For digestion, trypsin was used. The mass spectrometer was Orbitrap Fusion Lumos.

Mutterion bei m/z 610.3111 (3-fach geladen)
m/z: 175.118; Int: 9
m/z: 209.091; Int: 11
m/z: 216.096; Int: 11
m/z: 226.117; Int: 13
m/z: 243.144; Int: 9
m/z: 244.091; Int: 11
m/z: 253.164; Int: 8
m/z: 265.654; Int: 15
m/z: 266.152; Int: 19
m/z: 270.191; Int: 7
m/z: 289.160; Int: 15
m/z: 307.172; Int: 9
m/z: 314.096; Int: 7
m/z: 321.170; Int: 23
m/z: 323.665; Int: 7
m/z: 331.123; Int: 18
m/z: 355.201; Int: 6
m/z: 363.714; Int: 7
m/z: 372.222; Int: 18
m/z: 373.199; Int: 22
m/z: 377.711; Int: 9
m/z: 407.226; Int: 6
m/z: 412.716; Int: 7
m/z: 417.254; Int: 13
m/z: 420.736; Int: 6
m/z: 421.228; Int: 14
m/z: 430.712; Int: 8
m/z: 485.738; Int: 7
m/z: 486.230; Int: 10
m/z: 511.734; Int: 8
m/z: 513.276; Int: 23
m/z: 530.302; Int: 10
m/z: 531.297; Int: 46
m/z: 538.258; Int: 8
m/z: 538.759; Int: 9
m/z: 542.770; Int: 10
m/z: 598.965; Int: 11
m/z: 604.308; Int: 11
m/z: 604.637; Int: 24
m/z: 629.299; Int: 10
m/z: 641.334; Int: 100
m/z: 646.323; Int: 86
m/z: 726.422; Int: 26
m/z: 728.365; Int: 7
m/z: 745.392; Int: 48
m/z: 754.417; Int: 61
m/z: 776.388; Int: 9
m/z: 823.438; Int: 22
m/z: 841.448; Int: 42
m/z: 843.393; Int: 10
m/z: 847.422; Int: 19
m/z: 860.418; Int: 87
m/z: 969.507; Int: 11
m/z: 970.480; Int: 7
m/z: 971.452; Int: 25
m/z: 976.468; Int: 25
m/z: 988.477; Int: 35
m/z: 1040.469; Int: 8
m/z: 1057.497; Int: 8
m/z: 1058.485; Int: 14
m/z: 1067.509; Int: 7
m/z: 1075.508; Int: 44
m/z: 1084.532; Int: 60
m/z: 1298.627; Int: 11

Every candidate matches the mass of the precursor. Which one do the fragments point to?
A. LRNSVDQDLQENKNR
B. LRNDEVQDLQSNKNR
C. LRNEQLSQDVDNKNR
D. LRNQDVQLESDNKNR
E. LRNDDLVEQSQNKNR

LRNEQLSQDVDNKNR, choice C. How many b and y ions does each candidate match? 7 for A, 8 for B, 26 for C, 9 for D and 7 for E.

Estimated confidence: confident, 99%
Peak assignments:
641.334 → b5
860.418 → y7
646.323 → y5
754.417 → b6
1084.532 → b9
745.392 → y6
531.297 → y4
1075.508 → y9
841.448 → b7
988.477 → y8
726.422 → a6
971.452 → y8-NH3
604.637 → precursor-NH3^3
513.276 → b4
321.170 → b5^2
373.199 → y6^2
823.438 → b7-H2O
266.152 → y4^2
331.123 → SQD internal
289.160 → y2
421.228 → b7^2
1058.485 → y9-NH3
417.254 → y3
244.091 → NE internal
969.507 → b8
216.096 → SQ internal
1298.627 → b11
604.308 → precursor-H2O^3
843.393 → y7-NH3
486.230 → y8-NH3^2
629.299 → y5-NH3
542.770 → b9^2
243.144 → NK internal
175.118 → y1
377.711 → b6^2
538.759 → y9^2 M+1
538.258 → y9^2
430.712 → y7^2
1057.497 → y9-H2O
253.164 → b2-NH3
485.738 → y8-H2O^2
1067.509 → b9-NH3
728.365 → y6-NH3
412.716 → b7-NH3^2
323.665 → y5^2
270.191 → b2